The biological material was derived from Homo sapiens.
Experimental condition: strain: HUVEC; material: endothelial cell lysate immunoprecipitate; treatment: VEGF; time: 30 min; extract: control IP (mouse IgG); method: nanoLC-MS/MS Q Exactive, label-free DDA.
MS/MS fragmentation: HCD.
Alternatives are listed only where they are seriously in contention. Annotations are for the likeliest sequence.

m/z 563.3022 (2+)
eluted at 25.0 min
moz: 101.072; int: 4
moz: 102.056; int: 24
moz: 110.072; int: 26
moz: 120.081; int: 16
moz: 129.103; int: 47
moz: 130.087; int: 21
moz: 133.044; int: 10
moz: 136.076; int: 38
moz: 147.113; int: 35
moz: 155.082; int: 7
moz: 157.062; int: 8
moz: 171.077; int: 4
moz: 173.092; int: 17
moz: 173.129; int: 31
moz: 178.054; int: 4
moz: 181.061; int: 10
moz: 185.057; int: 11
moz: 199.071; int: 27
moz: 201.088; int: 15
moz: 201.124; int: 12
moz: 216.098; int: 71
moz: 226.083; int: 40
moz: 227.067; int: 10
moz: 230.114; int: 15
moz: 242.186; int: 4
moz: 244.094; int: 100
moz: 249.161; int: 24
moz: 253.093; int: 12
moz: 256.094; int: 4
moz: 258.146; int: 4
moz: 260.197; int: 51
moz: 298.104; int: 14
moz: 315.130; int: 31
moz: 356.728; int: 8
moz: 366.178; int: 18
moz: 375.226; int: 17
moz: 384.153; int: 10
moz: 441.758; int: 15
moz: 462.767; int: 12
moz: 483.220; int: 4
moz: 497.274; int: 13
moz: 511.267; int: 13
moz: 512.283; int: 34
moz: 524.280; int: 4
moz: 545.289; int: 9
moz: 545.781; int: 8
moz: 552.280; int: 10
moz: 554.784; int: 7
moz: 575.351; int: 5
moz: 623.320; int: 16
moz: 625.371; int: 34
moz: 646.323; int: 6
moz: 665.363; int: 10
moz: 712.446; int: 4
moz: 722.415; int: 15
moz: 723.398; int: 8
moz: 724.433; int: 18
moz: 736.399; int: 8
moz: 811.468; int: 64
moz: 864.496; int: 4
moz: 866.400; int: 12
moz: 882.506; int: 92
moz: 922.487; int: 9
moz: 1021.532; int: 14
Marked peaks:
y1 +K 147.113
y2 +L 260.197
y3 +N[Deamidated] 375.226
y4 +H 512.283
y5 +L 625.371
y6 +V 724.433
y7 +S 811.468
y8 +A 882.506
y8^2 441.758
b2 +NE 244.094
b3 +A 315.130
b8 866.400
y1-18 129.103
y1-17 130.087
y2-18 242.186
y8-18 864.496
y9-18^2 497.274
b2-18 226.083
b2-17 227.067
b3-17 298.104
b4-18 384.153
b5-18 483.220
a2 216.098
prec-17^2 554.784
int EA-28 173.092
int EA 201.088
int HN[Deamidated] 253.093
int ASV 258.146
int LHN[Deamidated] 366.178
imm E 102.056
imm H 110.072
Assignment: NEASVLHN[Deamidated]LK
How sure: firm, 99%
Elemental formula: C48H80N14O17
Calculated mass: 1124.5826 Da
Bond coverage: 8 of 9
Measured neutral mass: 1124.590 Da